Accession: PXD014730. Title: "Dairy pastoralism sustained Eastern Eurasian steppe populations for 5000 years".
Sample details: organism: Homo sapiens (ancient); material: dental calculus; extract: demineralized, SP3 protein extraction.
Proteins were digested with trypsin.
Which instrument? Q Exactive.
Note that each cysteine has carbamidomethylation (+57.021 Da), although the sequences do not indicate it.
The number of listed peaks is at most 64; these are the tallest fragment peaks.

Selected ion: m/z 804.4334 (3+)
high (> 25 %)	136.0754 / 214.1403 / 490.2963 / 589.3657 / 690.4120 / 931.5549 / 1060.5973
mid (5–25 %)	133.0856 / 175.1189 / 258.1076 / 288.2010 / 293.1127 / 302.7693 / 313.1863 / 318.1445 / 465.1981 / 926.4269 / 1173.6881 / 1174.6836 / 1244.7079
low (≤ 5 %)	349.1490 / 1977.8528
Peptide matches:
- ATYEIANYLQAIEQLTVTTLR (very strong)
PTMs: none; Elemental formula: C108H175N27O35; Precursor error: +1.6 ppm; Matched intensity: 81%; Measured neutral mass: 2410.278 Da
Ion assignments: 175.1189 (y1), 288.2010 (y2), 490.2963 (y4), 589.3657 (y5), 690.4120 (y6), 931.5549 (y8), 1060.5973 (y9), 1173.6881 (y10), 1244.7079 (y11), 465.1981 (b4), 926.4269 (b8), 318.1445 (b3-H2O), 258.1076 (int(EQ)), 293.1127 (int(YE)), 313.1863 (int(LQA)), 349.1490 (int(ANY)), 136.0754 (imm(Y)), 1174.6836 (y10 iso1)